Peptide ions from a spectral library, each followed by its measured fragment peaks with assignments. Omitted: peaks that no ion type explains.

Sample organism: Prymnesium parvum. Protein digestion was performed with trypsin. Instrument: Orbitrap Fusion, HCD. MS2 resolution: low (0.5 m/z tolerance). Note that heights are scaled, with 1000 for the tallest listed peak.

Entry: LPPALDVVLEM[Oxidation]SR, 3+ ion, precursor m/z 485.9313
{158.1, 311} "y1-NH3+"
{175.1, 548} "y1+"
{183.2, 771} "a2+"
{211.1, 396} "b2+"
{262.0, 441} "y2+"
{326.2, 251} "y5++"
{379.2, 599} "b4+"
{409.1, 390} "y3+"
{538.2, 772} "y4+"
{539.1, 261} "y4+ M+1"
{607.3, 495} "b6+"
{608.3, 263} "b6+ M+1"
{651.4, 1000} "y5+"
{652.4, 417} "y5+ M+1"
{706.5, 435} "b7+"
{750.5, 441} "y6+"
Posterior probability: 99%